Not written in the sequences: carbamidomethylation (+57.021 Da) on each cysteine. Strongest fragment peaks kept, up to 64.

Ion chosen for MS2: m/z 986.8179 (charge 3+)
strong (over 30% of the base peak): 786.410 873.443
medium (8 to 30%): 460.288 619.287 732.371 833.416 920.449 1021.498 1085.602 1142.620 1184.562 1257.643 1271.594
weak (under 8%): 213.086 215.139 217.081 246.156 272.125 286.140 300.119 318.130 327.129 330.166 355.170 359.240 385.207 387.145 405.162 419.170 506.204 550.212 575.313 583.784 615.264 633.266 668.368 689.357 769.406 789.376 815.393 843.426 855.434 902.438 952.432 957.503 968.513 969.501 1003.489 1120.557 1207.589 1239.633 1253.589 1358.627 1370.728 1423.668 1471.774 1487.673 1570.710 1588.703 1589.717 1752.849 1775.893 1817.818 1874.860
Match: RM(ox)DSLLTSTYSSETLDGVLSPNDTLAR
Probability correct: 0.50
Lower-ranked matches: RM(ox)DSILTSTYSSETLDGVLSPNDTLAR (0.50)
Neutral mass: 2957.432 Da
Interpreted peaks, taking the likeliest candidate: y2 (246.156) | y3 (359.240) | y4 (460.288) | y5 (575.313) | y6 (689.357) | y7 (786.410) | y8 (873.443) | y10 (1085.602) | y11 (1142.620) | y12 (1257.643) | y13 (1370.728) | y14 (1471.774) | b3 (419.170) | b4 (506.204) | b5 (619.287) | b6 (732.371) | b7 (833.416) | b8 (920.449) | b9 (1021.498) | b10 (1184.562) | b11 (1271.594) | b12 (1358.627) | b13 (1487.673) | b14 (1588.703) | y8-H2O (855.434) | y9-H2O (968.513) | y9-NH3 (969.501) | y12-H2O (1239.633) | b3-CH4SO (355.170) | b6-CH4SO (668.368) | b8-H2O (902.438) | b9-CH4SO (957.503) | b9-H2O (1003.489) | b10-CH4SO (1120.557) | b10-H2O++ (583.784) | b11-CH4SO (1207.589) | b11-H2O (1253.589) | b13-CH4SO (1423.668) | b14-H2O (1570.710) | int. LT (215.139) | int. SE (217.081) | int. DGV (272.125) | int. LDG (286.140) | int. SET-H2O (300.119) | int. SET (318.130) | int. PND (327.129) | int. TLD (330.166) | int. LDGV (385.207) | int. SSET (405.162) | b14 M+1 (1589.717)

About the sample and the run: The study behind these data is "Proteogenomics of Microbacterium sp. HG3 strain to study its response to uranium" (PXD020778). Taxon: Microbacterium sp. The sample: strain: HG3. The digestion used trypsin. The mass spectrometer was Q Exactive HF.